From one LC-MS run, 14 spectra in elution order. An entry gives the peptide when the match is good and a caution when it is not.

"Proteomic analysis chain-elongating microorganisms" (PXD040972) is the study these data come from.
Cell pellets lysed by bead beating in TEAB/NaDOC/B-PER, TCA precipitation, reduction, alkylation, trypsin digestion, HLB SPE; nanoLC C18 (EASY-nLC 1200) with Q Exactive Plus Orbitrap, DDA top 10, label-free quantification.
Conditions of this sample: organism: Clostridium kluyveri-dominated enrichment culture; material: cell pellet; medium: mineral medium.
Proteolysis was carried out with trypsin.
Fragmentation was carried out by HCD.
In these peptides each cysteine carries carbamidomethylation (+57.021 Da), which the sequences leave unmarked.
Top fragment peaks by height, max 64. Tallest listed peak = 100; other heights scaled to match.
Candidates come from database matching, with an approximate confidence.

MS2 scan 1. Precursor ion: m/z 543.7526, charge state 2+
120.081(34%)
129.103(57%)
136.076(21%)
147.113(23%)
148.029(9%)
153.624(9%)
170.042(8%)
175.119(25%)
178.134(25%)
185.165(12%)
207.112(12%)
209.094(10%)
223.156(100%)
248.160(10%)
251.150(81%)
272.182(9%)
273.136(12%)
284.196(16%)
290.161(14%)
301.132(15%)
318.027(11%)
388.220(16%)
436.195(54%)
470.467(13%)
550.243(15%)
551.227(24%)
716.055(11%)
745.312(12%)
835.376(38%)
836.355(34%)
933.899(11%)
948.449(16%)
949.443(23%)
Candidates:
- HLGLDN[Deamidated]TCR (98%)
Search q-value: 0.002 | Measured neutral mass: 1085.491 Da
Identified fragments:
223.156: a2
251.150: b2
436.195: y3
836.355: y7
175.119: y1
551.227: y4
949.443: y8
284.196: internal LGL
290.161: b3-H2O

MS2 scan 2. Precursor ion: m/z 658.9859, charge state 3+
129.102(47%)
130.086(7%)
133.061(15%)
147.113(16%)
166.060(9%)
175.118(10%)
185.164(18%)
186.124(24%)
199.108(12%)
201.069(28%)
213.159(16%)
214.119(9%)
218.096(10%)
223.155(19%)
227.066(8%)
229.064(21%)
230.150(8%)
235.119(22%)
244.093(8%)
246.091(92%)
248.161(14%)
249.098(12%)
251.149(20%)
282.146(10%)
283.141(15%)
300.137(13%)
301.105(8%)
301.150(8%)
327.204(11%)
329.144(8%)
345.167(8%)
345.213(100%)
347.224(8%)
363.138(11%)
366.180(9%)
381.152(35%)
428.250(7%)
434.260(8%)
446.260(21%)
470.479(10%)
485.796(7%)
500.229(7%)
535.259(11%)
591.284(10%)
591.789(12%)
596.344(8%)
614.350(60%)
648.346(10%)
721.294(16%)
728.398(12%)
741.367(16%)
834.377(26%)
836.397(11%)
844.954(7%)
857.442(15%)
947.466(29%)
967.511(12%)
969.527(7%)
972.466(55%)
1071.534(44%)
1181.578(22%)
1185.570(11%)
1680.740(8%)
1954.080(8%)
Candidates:
- DQHIN[Deamidated]GKPHIIEEQCR (90%)
Measured neutral mass: 1973.936 Da
Identified fragments:
381.152: b3
947.466: y7
834.377: y6
1181.578: y9
721.294: y5
741.367: y12++
857.442: y14-H2O++
591.789: y9++ iso1
363.138: b3-H2O
175.118: y1
591.284: y9++
227.066: b2-NH3
244.093: b2

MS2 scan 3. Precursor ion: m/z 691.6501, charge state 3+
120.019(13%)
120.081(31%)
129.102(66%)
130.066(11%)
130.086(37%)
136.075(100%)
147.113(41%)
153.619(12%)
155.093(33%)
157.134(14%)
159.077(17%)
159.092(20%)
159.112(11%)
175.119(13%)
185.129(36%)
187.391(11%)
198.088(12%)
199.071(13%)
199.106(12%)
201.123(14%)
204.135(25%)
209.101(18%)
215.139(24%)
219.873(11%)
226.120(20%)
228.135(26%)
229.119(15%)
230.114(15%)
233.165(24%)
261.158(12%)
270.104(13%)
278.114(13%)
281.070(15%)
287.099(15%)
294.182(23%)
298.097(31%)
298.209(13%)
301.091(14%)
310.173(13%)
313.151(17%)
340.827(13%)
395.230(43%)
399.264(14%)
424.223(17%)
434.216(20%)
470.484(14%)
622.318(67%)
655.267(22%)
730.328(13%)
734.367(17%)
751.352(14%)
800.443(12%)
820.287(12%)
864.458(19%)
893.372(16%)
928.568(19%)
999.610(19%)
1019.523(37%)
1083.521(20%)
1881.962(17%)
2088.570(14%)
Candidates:
- YNRPM[Oxidation]DQDTALEPTNYK via the M+1 peak (98%)
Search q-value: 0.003 | Measured neutral mass: 2071.928 Da (M+1 peak)
Identified fragments:
136.075: imm. Y
622.318: y5
129.102: y1-H2O
147.113: y1
1019.523: y9-NH3
130.086: y1-NH3
434.216: b3
864.458: y7
209.101: b3-NH3++
424.223: y3
313.151: internal PTN
751.352: y6
278.114: b2
310.173: y2

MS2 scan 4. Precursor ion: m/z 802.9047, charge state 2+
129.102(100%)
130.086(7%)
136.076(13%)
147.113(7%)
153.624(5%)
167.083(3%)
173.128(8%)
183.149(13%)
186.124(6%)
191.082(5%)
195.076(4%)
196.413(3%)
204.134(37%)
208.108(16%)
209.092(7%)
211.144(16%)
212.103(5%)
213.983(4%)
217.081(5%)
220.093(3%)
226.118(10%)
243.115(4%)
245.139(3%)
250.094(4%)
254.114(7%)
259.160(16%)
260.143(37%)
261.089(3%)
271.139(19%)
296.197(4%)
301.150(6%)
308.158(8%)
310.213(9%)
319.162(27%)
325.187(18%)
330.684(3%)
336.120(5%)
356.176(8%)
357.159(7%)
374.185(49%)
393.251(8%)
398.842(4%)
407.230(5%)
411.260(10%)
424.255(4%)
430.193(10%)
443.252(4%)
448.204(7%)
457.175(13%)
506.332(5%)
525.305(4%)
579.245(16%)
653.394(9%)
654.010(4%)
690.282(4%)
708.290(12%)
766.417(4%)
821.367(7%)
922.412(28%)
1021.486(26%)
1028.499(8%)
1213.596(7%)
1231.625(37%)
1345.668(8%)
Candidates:
- MKNPIVTIEMEN[Deamidated]GK (99%)
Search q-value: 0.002 | Measured neutral mass: 1603.795 Da
Identified fragments:
129.102: y1-H2O
374.185: b3
260.143: b2
1231.625: y11
204.134: y2
922.412: y8
319.162: y3
1021.486: y9
325.187: internal NPI
211.144: internal PI
579.245: y5
183.149: internal PI-CO
708.290: y6
411.260: internal PIVT
430.193: y4-H2O
310.213: internal PIV
1345.668: y12
356.176: b3-H2O
147.113: y1
821.367: y7
448.204: y4
130.086: y1-NH3
357.159: b3-NH3
301.150: y3-H2O
186.124: y2-H2O
212.103: internal NP
243.115: b2-NH3
690.282: y6-H2O
424.255: internal NPIV
443.252: internal VTIE
261.089: internal EM

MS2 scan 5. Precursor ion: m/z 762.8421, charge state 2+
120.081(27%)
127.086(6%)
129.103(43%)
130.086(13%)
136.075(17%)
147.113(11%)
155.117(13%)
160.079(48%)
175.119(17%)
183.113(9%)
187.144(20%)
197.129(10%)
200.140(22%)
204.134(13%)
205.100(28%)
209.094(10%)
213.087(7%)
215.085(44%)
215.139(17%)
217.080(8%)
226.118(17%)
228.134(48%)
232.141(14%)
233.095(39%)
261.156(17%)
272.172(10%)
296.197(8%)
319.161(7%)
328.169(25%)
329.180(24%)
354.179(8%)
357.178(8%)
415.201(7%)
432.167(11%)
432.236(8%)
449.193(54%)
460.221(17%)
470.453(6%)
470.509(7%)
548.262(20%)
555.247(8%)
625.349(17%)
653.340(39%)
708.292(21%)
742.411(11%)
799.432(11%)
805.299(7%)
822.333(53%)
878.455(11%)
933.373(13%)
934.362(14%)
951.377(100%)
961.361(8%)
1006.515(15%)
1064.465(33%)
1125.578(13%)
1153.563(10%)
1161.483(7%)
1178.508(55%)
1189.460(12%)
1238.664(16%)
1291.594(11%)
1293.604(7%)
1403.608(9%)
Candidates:
- MTINIENCVGCGR via the M+1 peak (99%)
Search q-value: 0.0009 | Measured neutral mass: 1523.670 Da (M+1 peak)
Identified fragments:
951.377: y8
1178.508: y10
449.193: y4
822.333: y7
228.134: internal IN
215.085: b2-H2O
233.095: b2
1064.465: y9
205.100: a2
328.169: b3-H2O
329.180: internal TIN
200.140: internal IN-CO
708.292: y6
187.144: internal TI-CO
548.262: y5
215.139: internal TI
460.221: b4
175.119: y1
232.141: y2
933.373: y8-H2O
1291.594: y11
432.167: y4-NH3
197.129: internal TI-H2O
357.178: internal NIE
1161.483: y10-NH3

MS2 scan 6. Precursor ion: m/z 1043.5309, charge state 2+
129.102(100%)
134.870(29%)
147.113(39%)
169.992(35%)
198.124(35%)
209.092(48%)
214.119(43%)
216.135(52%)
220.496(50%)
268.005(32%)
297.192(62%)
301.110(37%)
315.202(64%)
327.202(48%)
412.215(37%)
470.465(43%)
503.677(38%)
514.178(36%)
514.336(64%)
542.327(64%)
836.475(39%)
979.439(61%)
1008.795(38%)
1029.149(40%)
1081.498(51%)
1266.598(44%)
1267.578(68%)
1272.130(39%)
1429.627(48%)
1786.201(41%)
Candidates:
- SKVNIIYWTGTGNTEAMAK via the M+2 peak (90%)
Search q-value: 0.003 | Measured neutral mass: 2085.047 Da (M+2 peak)
Identified fragments:
129.102: y1-H2O
542.327: b5
315.202: b3
514.336: a5
297.192: b3-H2O
979.439: y10
216.135: b2
327.202: internal VNI
1429.627: y13
1266.598: y12
147.113: y1
412.215: b4-NH3
198.124: b2-H2O

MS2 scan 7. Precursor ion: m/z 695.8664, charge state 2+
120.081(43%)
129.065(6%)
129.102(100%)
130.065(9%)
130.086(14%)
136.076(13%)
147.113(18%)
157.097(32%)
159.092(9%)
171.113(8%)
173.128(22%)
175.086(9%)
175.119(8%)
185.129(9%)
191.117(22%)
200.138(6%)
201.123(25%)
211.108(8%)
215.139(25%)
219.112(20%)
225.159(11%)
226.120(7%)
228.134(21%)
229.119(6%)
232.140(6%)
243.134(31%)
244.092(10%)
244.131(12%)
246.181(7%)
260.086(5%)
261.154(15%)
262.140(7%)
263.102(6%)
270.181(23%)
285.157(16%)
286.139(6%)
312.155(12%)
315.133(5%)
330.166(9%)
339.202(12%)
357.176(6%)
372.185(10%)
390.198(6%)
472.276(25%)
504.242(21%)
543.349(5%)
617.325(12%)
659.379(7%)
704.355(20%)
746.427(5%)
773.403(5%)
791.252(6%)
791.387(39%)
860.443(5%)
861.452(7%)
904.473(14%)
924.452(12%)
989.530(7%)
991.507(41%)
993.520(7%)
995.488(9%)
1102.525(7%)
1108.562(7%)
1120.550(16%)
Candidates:
- GVLESLSSLNENK via the M+1 peak (99%)
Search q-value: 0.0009 | Measured neutral mass: 1389.718 Da (M+1 peak)
Identified fragments:
129.102: a2
991.507: y9
791.387: y7
157.097: b2
243.134: internal LE
215.139: internal LE-CO
201.123: internal SL
270.181: b3
173.128: internal SL-CO
504.242: y4
228.134: internal LN
704.355: y6
147.113: y1
1120.550: y10
261.154: y2
904.473: y8
130.086: y1-NH3
312.155: internal LES-H2O
617.325: y5
244.131: y2-NH3
372.185: y3-H2O
244.092: internal NE
330.166: internal LES
357.176: internal LNE
200.138: internal LN-CO
390.198: y3
773.403: b8

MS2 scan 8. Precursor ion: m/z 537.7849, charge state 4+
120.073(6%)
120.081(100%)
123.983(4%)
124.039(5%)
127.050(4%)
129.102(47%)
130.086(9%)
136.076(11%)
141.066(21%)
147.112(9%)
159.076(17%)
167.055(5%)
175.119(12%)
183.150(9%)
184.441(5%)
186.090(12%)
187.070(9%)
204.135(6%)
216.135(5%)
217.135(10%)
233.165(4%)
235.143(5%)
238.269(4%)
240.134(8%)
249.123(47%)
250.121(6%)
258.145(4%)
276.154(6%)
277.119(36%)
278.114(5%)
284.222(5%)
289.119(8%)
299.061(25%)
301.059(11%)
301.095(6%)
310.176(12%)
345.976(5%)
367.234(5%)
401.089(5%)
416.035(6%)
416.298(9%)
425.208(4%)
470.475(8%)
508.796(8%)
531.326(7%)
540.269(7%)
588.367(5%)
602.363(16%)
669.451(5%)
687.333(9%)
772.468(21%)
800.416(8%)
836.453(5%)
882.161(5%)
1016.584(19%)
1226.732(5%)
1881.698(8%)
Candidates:
- GEFEENSKPIPFGLADIKR via the M+1 peak (90%)
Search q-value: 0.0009 | Measured neutral mass: 2147.110 Da (M+1 peak)
Identified fragments:
120.081: imm. F
772.468: y7
1016.584: y9
159.076: a2
602.363: y5
175.119: y1
416.298: y3
187.070: b2
508.796: y9++
531.326: y4
1226.732: y11

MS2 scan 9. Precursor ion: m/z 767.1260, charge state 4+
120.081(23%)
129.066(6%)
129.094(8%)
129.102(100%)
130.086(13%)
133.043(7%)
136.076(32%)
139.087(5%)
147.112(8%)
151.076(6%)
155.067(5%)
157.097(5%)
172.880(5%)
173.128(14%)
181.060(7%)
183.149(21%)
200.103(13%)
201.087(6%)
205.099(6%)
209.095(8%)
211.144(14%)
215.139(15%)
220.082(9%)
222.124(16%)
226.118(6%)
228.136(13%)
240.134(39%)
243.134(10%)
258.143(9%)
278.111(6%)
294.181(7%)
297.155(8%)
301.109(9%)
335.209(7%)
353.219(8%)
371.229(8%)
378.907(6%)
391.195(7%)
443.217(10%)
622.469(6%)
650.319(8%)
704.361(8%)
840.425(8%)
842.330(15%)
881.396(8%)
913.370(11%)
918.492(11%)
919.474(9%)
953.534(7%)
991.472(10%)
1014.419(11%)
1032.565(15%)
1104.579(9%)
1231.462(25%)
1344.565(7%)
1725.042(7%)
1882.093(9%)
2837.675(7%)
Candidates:
- EKIEAEIFHIGNKPIIGCTACNNCFK via the M+2 peak (75%)
- EKIEAEIFHIGN[Deamidated]KPIIGCTACNNCFK via the M+1 peak (15%)
Either deamidation, or the instrument picked a heavier isotope.
Measured neutral mass: 3064.475 Da (M+2 peak)
Identified fragments under the best match:
129.102: y1-H2O
240.134: b2-H2O
1231.462: y10
120.081: imm. F
842.330: y6
130.086: y1-NH3
913.370: y7
1014.419: y8
443.217: internal IEAE
258.143: b2
353.219: b3-H2O
147.112: y1
371.229: b3
294.181: y2
1344.565: y11
133.043: imm. C(cam)

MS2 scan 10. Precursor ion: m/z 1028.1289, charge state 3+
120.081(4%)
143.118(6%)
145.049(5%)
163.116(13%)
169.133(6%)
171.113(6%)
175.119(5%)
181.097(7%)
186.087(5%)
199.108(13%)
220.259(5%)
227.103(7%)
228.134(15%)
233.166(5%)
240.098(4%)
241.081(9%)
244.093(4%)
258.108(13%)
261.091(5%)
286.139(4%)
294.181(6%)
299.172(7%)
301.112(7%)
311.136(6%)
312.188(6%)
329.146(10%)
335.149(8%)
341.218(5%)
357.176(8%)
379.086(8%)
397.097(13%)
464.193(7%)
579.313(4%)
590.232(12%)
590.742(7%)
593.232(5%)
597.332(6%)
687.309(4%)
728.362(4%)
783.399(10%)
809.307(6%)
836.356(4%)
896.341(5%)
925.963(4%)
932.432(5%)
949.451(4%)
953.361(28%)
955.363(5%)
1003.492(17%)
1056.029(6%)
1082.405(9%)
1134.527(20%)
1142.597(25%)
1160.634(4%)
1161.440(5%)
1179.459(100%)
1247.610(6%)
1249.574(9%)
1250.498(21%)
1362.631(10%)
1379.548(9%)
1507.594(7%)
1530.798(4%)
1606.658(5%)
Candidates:
- MEGYGANLLNEGLIVQEAPEGSSEEECR via the M+1 peak (98%)
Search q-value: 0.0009 | Measured neutral mass: 3081.365 Da (M+1 peak)
Identified fragments:
1179.459: y10
953.361: y8
1250.498: y11
228.134: internal NL
258.108: internal QE
199.108: internal PE-CO
590.232: y10++
329.146: internal QEA
1362.631: b13
1082.405: y9
1379.548: y12
357.176: internal LNE
335.149: y2
464.193: y3
227.103: internal PE
299.172: internal ANL
301.112: internal NEG
1507.594: y13
171.113: internal GL
143.118: internal GL-CO
311.136: internal QEA-H2O
809.307: y6
175.119: y1
186.087: internal AN
1161.440: y10-H2O
261.091: b2
896.341: y7
341.218: internal NLL
593.232: y4
1606.658: y14
240.098: internal QE-H2O
836.356: b8
244.093: internal NE
949.451: b9

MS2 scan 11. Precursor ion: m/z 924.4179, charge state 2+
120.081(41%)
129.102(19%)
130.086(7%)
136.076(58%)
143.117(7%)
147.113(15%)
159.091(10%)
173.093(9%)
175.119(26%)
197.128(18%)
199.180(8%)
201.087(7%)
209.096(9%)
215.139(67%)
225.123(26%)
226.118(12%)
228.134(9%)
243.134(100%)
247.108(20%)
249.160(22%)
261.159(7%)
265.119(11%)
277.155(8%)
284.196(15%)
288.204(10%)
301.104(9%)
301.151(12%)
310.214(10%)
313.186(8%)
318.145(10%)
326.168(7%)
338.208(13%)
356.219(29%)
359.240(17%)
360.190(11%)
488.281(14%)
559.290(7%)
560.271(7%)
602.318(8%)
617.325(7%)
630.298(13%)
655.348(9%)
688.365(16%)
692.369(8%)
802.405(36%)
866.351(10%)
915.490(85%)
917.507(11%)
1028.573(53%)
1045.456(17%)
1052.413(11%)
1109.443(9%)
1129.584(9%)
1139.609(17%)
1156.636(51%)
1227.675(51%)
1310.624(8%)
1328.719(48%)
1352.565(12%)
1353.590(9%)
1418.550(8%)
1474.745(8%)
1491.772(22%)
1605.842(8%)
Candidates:
- LGLFGSYGWGDGEWM[Oxidation]R via the M+1 peak (55%)
- anything else (45%)
Measured neutral mass: 1846.821 Da (M+1 peak)
Identified fragments:
136.076: imm. Y
120.081: imm. F
175.119: y1
284.196: b3
488.281: b5
630.298: y5-CH4SO
1352.565: y12-CH4SO
1052.413: y8
159.091: imm. W
866.351: y7
1109.443: y9
143.117: a2

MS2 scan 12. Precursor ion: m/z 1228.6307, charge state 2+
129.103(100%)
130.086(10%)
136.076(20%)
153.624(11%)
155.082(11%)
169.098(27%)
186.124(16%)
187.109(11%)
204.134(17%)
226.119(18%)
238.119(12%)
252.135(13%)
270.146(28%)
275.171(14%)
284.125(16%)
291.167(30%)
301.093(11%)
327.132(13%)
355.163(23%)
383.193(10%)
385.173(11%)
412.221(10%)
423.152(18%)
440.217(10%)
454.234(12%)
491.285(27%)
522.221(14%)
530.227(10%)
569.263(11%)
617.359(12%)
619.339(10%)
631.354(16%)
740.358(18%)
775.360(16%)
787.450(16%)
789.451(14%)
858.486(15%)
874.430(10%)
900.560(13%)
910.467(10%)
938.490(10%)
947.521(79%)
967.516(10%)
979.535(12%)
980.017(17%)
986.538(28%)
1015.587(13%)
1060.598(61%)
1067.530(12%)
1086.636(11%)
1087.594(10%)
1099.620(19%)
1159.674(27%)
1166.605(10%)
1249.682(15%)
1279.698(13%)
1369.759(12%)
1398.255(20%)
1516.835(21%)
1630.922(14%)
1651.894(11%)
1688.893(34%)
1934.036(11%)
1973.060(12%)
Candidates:
- VSGYNPGETYNLVIGTGLQSISGK via the M+2 peak (60%)
- VSGYN[Deamidated]PGETYNLVIGTGLQSISGK via the M+1 peak (30%)
Either deamidation, or the instrument picked a heavier isotope.
Measured neutral mass: 2455.247 Da (M+2 peak)
Identified fragments under the best match:
129.103: y1-H2O
947.521: y10
1060.598: y11
291.167: y3
169.098: b2-H2O
491.285: y5
1159.674: y12
136.076: imm. Y
226.119: b3-H2O
204.134: y2
284.125: internal PGE
186.124: y2-H2O
789.451: y8
1934.036: y19
187.109: b2
385.173: internal PGET
130.086: y1-NH3
967.516: y19++
619.339: y6

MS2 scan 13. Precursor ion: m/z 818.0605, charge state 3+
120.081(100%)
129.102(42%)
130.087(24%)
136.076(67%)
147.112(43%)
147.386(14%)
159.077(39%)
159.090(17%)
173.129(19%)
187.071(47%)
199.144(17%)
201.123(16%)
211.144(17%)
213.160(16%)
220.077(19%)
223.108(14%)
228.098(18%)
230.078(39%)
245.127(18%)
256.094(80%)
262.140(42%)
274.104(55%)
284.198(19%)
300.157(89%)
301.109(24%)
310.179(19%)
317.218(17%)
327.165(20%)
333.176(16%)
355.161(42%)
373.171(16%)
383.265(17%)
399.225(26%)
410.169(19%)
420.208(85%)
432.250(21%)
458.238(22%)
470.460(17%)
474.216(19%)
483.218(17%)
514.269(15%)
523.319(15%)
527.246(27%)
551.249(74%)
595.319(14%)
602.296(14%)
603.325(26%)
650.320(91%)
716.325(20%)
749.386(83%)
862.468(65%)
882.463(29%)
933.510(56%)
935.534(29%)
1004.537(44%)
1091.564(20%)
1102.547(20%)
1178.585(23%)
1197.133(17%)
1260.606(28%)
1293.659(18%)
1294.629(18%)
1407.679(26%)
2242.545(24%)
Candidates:
- DALVVGDMPFM[Oxidation]SYQTSVYDAVK (45%)
- DALVVGDM[Oxidation]PFMSYQTSVYDAVK (45%)
Too few site-determining ions to place the modification firmly.
Measured neutral mass: 2451.160 Da
Identified fragments under the best match:
120.081: imm. F
300.157: b3
136.076: imm. Y
187.071: b2
147.112: y1
129.102: y1-H2O
159.077: a2
882.463: y8
1260.606: y11
399.225: b4
130.087: y1-NH3
432.250: y4
284.198: internal ALV
383.265: internal ALVV
317.218: y3
595.319: y5

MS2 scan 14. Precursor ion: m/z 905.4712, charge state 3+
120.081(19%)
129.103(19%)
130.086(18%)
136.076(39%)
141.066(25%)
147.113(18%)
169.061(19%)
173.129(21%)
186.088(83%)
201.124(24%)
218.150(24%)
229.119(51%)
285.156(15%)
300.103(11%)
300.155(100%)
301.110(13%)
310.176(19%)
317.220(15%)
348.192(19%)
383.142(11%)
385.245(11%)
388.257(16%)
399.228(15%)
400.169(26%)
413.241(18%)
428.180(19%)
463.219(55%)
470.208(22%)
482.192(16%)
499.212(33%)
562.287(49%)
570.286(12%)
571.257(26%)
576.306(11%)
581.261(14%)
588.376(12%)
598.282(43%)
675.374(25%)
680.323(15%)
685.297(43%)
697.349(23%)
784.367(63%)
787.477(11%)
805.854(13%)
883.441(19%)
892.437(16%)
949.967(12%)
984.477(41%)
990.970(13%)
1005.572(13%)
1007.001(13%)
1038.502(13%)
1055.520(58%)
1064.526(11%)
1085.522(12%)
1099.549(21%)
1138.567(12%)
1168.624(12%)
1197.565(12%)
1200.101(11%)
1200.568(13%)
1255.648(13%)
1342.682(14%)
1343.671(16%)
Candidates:
- IDALYVPTDNAVVSSIATVVNTCYK via the M+1 peak (85%)
- anything else (15%)
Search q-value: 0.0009 | Measured neutral mass: 2713.392 Da (M+1 peak)
Identified fragments:
300.155: b3
186.088: internal NA
784.367: y6
1055.520: y9
463.219: internal DALY
229.119: b2
598.282: internal PTDNAV
685.297: y5
984.477: y8
136.076: imm. Y
499.212: internal PTDNA
571.257: y4
675.374: b6
201.124: a2
470.208: y3
348.192: internal ALY
883.441: y7
310.176: y2
428.180: internal PTDN
129.103: y1-H2O
413.241: b4
147.113: y1
130.086: y1-NH3
285.156: internal NAV
1342.682: y12
1255.648: y11
1038.502: y9-NH3
1085.522: b10-NH3
576.306: b5
385.245: a4